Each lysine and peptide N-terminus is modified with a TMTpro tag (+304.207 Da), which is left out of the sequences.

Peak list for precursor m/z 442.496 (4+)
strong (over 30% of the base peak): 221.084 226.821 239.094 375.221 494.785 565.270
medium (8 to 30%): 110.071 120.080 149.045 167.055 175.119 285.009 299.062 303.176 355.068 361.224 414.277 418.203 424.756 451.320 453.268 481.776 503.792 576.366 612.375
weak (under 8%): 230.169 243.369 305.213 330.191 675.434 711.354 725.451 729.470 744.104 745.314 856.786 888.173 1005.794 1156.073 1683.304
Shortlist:
  HGIHVGTPVFDGAR, firm
Share of listed intensity explained: 43% | Protein's organism: Bdellovibrio bacteriovorus | Order not fixed by the main ion series: H1-I3, P8-V9, G12-A13
Peak labels:
- Imm-H, 110.071
- Imm-F, 120.080
- y1, 175.119
- y3, 303.176
- cleaved tag, 305.213
- b4(2+), 375.221
- a1, 414.277
- y4, 418.203
- b5(2+), 424.756
- b6(2+), 453.268
- b7-18(2+), 494.785
- b7(2+), 503.792
- y5, 565.270
- b3, 612.375

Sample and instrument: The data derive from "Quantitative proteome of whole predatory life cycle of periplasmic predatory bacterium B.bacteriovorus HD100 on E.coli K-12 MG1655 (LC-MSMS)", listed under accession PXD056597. The sample analysed here came from Bdellovibrio bacteriovorus HD100. Conditions of this sample: strain: HD100 and K-12 MG1655; material: cell pellet; genotype: wild type; medium: Ca/HEPES buffer. The digestion used trypsin. The mass spectrometer was Orbitrap Fusion Lumos.